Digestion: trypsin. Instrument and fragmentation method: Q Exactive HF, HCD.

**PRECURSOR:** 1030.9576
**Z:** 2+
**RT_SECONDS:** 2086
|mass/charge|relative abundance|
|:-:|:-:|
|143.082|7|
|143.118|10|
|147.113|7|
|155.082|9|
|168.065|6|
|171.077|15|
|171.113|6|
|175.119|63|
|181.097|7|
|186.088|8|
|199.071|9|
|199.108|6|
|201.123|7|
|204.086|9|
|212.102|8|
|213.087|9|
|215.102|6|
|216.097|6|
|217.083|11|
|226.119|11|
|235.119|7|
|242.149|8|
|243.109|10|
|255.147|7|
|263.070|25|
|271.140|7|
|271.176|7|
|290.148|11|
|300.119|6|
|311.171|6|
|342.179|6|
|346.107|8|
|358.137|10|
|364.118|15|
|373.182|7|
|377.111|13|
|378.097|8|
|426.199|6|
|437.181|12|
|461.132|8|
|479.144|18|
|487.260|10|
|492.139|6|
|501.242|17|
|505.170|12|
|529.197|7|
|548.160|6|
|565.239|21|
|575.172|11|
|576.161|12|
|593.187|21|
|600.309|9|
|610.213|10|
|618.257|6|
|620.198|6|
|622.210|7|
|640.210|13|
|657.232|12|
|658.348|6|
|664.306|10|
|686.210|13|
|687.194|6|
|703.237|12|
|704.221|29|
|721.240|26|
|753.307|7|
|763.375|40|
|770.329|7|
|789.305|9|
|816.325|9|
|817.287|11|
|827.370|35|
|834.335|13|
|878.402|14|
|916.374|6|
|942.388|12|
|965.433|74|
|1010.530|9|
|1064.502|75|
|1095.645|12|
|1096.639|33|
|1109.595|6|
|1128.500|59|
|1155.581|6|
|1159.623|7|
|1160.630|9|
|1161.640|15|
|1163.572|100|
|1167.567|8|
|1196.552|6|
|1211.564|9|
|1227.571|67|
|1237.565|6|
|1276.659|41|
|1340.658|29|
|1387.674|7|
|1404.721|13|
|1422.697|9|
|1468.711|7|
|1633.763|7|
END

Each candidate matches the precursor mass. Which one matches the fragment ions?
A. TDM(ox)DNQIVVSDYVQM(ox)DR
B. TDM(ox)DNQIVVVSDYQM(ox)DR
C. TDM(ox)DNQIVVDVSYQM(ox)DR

Answer: A

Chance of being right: 99%
Fragment annotation: 175.12 = y1, 199.07 = b2-H2O, 217.08 = b2, 290.15 = y2, 300.12 = b3-CH4SO, 346.11 = b3-H2O, 358.14 = internal DNQ, 364.12 = b3, 373.18 = y3-CH4SO, 377.11 = internal M(ox)DN, 378.10 = internal DM(ox)D, 437.18 = y3, 461.13 = b4-H2O, 479.14 = b4, 492.14 = internal DM(ox)DN, 501.24 = y4-CH4SO, 505.17 = internal M(ox)DNQ, 565.24 = y4, 575.17 = b5-H2O, 576.16 = b5-NH3, 593.19 = b5, 600.31 = y5-CH4SO, 664.31 = y5, 703.24 = b6-H2O, 704.22 = b6-NH3, 721.24 = b6, 763.38 = y6-CH4SO, 770.33 = b7-CH4SO, 816.33 = b7-H2O, 827.37 = y6, 834.34 = b7, 878.40 = y7-CH4SO, 916.37 = b8-NH3, 942.39 = y7, 965.43 = y8-CH4SO, 1064.50 = y9-CH4SO, 1128.50 = y9, 1163.57 = y10-CH4SO, 1227.57 = y10, 1276.66 = y11-CH4SO, 1340.66 = y11, 1404.72 = y12-CH4SO, 1468.71 = y12